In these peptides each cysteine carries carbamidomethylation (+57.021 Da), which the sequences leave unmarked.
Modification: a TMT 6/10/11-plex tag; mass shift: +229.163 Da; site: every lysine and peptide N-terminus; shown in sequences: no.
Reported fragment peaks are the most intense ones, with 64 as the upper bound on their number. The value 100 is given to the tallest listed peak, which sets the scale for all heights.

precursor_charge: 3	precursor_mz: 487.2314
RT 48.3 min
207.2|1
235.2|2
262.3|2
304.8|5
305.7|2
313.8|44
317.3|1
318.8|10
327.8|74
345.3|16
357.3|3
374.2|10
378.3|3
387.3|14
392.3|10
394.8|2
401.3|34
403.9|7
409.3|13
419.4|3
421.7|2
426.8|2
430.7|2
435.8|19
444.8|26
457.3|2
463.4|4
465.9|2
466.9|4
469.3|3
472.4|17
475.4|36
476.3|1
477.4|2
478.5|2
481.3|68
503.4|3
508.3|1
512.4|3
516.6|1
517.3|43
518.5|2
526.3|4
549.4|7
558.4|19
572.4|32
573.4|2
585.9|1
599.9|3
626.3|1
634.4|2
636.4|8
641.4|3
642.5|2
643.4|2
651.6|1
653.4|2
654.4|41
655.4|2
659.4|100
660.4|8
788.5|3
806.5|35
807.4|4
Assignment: N(deam)GDHFSYFSR, probability 99%
Mods: deamidation on N1; Precursor mass error: -0.5 ppm; Explained intensity: 78%; Backbone bonds with an ion: 8 of 9; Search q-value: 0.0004; Source protein: DNA ligase 3 (LIG3, P49916); Organism: Homo sapiens
Peak labels:
207.2|1 (?)
235.2|2 (?)
262.3|2 (y2+)
304.8|5 (?)
305.7|2 (?)
313.8|44 (?)
317.3|1 (?)
318.8|10 (b4-H2O++)
327.8|74 (b4++)
345.3|16 (b1+)
357.3|3 (?)
374.2|10 (a2+)
378.3|3 (?)
387.3|14 (?)
392.3|10 (b5-H2O++ or y3-NH3+)
394.8|2 (?)
401.3|34 (b5++)
403.9|7 (y6++)
409.3|13 (y3+)
419.4|3 (?)
421.7|2 (?)
426.8|2 (?)
430.7|2 (?)
435.8|19 (b6-H2O++)
444.8|26 (b6++)
457.3|2 (?)
463.4|4 (?)
465.9|2 (?)
466.9|4 (?)
469.3|3 (?)
472.4|17 (y7++)
475.4|36 (?)
476.3|1 (?)
477.4|2 (?)
478.5|2 (?)
481.3|68 (parent-H2O+++)
503.4|3 (?)
508.3|1 (?)
512.4|3 (?)
516.6|1 (?)
517.3|43 (b3+)
518.5|2 (?)
526.3|4 (b7++)
549.4|7 (?)
558.4|19 (y9++)
572.4|32 (y4+)
573.4|2 (y4+ M+1)
585.9|1 (?)
599.9|3 (b8++)
626.3|1 (?)
634.4|2 (?)
636.4|8 (b4-H2O+)
641.4|3 (?)
642.5|2 (?)
643.4|2 (b9++)
651.6|1 (?)
653.4|2 (?)
654.4|41 (b4+)
655.4|2 (b4+ M+1)
659.4|100 (y5+)
660.4|8 (y5+ M+1)
788.5|3 (?)
806.5|35 (y6+)
807.4|4 (y6+ M+1)

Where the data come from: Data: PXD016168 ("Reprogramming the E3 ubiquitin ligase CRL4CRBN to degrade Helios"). Species sampled: Homo sapiens. Experimental condition: run type: fraction series; strain: Jurkat; material: cells; health: T-cell acute lymphoblastic leukemia cell line; time: 4 hours; tmt channels: vehicle (DMSO) x3, ALV1 1 µM, ALV2 1 µM; fraction: 21. Digest: trypsin. MS2 spectra: CID, acquired on Orbitrap Fusion Lumos. Fragment masses are of low resolution, good to about 0.5 m/z.